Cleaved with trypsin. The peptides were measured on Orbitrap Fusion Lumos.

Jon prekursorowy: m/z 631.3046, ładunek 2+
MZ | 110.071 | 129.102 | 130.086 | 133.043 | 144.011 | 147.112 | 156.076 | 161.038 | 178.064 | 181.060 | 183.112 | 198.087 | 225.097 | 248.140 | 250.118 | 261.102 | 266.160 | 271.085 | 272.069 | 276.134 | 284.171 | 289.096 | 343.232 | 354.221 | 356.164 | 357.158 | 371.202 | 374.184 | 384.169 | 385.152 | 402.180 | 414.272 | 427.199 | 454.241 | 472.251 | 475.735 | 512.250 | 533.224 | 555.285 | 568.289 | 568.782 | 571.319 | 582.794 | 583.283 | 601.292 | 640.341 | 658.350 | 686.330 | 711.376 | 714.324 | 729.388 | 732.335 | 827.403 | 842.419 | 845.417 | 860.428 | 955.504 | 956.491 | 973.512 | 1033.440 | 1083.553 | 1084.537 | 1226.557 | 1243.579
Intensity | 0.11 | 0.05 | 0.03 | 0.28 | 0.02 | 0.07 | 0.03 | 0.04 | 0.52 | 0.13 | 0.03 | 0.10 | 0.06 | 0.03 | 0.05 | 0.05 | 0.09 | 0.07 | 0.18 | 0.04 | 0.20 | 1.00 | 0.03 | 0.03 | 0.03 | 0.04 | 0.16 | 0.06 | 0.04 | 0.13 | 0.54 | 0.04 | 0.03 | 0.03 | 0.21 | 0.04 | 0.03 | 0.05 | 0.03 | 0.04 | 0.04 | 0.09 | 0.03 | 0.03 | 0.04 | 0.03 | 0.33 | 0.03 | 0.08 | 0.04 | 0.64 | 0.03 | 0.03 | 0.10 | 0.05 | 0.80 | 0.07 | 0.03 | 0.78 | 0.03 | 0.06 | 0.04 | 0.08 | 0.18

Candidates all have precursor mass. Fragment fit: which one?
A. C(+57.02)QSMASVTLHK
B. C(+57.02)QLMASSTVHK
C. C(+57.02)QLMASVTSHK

It is C, C(+57.02)QLMASVTSHK. A count of matched b and y ions gives 4 for A, 10 for B and 12 for C.

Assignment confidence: 99%
Ions assigned: 110.071 is imm(H); 129.102 is y1-H2O; 130.086 is y1-NH3; 133.043 is a1; 147.112 is y1; 225.097 is internal SH; 261.102 is a2; 266.160 is y2-H2O; 271.085 is b2-H2O; 272.069 is b2-NH3; 284.171 is y2; 289.096 is b2; 371.202 is y3; 374.184 is a3; 384.169 is b3-H2O; 385.152 is b3-NH3; 402.180 is b3; 454.241 is y4-H2O; 472.251 is y4; 533.224 is b4; 571.319 is y5; 640.341 is y6-H2O; 658.350 is y6; 711.376 is y7-H2O; 729.388 is y7; 842.419 is y8-H2O; 860.428 is y8; 955.504 is y9-H2O; 956.491 is y9-NH3; 973.512 is y9; 1083.553 is y10-H2O; 1084.537 is y10-NH3